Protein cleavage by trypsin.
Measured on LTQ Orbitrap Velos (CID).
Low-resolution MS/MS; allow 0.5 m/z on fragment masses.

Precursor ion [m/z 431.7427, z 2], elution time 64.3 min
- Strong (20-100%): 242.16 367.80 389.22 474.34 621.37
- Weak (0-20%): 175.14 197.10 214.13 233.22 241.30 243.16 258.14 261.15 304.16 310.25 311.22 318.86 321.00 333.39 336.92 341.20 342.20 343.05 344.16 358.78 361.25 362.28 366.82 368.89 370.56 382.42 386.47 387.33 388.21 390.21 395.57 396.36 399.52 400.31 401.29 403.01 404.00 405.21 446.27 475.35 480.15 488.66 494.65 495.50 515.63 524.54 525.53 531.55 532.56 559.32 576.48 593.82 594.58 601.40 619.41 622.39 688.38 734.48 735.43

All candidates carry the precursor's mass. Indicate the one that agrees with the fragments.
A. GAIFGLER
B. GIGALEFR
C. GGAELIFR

Option A: GAIFGLER. Matched b and y ions by option: 13 for A, 3 for B and 3 for C.

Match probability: 99%
Fragment matches: y1 175.14, b3 242.16, y2 304.16, a4 361.25, y6++ 367.80, b4 389.22, b4 isotope 390.21, b5 446.27, y4 474.34, y4 isotope 475.35, b6 559.32, y5 621.37, y5 isotope 622.39, y6 734.48, y6 isotope 735.43